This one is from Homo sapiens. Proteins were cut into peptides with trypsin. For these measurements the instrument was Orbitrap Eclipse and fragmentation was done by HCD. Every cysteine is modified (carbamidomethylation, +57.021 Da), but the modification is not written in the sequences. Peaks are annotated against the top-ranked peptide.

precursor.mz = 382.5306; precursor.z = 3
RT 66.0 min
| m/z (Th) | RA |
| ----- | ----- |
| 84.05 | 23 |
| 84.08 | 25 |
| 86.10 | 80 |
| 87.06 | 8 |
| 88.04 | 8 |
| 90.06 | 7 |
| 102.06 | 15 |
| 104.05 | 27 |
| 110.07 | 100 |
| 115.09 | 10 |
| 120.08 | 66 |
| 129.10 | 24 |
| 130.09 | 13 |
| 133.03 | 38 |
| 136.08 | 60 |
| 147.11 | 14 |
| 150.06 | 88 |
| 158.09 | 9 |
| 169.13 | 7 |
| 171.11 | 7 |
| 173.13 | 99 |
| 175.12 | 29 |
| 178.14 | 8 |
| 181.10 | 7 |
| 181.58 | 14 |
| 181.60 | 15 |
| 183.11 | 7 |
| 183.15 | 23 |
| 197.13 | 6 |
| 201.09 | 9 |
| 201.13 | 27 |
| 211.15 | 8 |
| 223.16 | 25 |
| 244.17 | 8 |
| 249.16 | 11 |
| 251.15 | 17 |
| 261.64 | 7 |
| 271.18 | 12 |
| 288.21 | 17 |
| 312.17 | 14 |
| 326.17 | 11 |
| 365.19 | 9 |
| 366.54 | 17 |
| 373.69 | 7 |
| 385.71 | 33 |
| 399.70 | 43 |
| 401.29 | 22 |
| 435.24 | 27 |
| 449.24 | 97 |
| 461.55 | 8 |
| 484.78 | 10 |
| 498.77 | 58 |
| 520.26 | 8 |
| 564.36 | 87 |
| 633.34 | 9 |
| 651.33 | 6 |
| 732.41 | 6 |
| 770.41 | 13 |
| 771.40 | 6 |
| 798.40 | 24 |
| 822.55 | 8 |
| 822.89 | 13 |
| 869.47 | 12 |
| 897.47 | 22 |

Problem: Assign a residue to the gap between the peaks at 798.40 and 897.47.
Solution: The peaks are 99.07 apart, matching valine (V) with residue mass 99.07.

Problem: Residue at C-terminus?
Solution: The residue is methionine (M).

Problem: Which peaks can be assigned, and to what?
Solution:
* 150.06 = y1
* 251.15 = b2
* 261.64 = b4^2+
* 651.33 = b5
* 326.17 = b5^2+
* 798.40 = b6
* 399.70 = b6^2+
* 897.47 = b7
* 449.24 = b7^2+
* 498.77 = b8^2+
* 223.16 = a2
* 770.41 = a6
* 869.47 = a7
* 84.05 = imm(E-18)
* 86.10 = imm(L/I)
* 88.04 = imm(D)
* 102.06 = imm(E)
* 104.05 = imm(M)
* 110.07 = imm(H)
* 120.08 = imm(F)

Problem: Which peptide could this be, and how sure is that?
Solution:
#1 HIDREFVVM 0.99

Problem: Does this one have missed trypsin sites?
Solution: Number missed: 1, directly after R4.

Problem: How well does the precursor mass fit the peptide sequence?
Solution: The theoretical value, m/z 382.5306, yields a relative error of 0.0 ppm.